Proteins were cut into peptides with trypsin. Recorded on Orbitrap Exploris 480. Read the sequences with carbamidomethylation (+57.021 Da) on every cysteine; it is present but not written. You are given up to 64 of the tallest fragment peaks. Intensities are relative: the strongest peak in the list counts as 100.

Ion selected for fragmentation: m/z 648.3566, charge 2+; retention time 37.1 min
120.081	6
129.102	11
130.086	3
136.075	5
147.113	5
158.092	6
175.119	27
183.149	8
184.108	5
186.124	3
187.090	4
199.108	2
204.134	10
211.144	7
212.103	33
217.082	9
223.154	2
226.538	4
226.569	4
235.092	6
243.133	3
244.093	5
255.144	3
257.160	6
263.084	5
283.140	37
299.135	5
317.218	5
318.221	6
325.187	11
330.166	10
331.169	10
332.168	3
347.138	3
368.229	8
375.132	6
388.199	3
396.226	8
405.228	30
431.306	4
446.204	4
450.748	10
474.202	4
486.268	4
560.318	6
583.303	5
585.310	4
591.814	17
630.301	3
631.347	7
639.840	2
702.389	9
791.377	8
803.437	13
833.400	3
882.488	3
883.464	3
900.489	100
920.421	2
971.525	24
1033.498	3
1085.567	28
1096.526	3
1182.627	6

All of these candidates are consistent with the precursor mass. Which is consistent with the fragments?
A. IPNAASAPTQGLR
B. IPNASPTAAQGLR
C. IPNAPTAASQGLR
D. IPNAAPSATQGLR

C.

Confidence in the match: 99%
Labelled peaks: y9 at 900.489 | internal PNA at 283.140 | internal PN at 212.103 | y11 at 1085.567 | y1 at 175.119 | y10 at 971.525 | y12 2+ at 591.814 | y8 at 803.437 | b3 at 325.187 | y9 2+ at 450.748 | y7 at 702.389 | b4 at 396.226 | a4 at 368.229 | a2 at 183.149 | y6 at 631.347 | b2 at 211.144 | y5 at 560.318 | y12 at 1182.627 | y1-NH3 at 158.092 | y12-NH3 2+ at 583.303 | internal PN-CO at 184.108 | y10 2+ at 486.268 | y9-NH3 at 883.464 | internal PT at 199.108 | parent-NH3 2+ at 639.840